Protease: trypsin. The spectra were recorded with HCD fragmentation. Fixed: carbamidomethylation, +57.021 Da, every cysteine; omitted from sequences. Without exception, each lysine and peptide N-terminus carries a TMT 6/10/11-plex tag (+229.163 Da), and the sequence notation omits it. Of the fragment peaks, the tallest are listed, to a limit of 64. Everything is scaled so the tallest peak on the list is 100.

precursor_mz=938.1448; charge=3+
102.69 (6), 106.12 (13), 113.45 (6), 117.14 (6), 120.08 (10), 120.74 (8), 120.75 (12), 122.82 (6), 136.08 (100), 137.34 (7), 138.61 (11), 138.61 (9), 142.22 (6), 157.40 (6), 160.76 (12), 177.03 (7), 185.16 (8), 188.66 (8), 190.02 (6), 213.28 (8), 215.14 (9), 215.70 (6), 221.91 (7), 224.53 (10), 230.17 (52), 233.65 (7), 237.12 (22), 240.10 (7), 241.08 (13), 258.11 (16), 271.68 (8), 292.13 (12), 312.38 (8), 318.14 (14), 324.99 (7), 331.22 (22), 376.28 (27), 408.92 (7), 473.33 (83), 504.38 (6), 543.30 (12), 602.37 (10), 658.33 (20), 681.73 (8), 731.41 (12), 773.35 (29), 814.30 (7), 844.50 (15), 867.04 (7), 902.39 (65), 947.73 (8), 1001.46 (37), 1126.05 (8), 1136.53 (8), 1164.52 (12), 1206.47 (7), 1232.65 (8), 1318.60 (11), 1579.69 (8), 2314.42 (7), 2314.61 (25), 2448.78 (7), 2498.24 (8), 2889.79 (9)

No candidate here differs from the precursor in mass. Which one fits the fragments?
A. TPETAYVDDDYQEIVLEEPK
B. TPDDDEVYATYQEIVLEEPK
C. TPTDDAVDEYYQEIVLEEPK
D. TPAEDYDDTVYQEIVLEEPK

B fits best.

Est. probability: 0.99
Ion assignments: {"136.08": "imm(Y)", "473.33": "y2", "902.39": "b6", "230.17": "intact tag", "1001.46": "b7", "773.35": "b5", "376.28": "y1", "331.22": "b1", "658.33": "b4", "258.11": "int(QE)", "844.50": "y5", "1164.52": "b8", "731.41": "y4", "543.30": "b3", "292.13": "int(YQ)", "1318.60": "b10-H2O", "602.37": "y3", "1136.53": "a8", "240.10": "int(QE-H2O)"}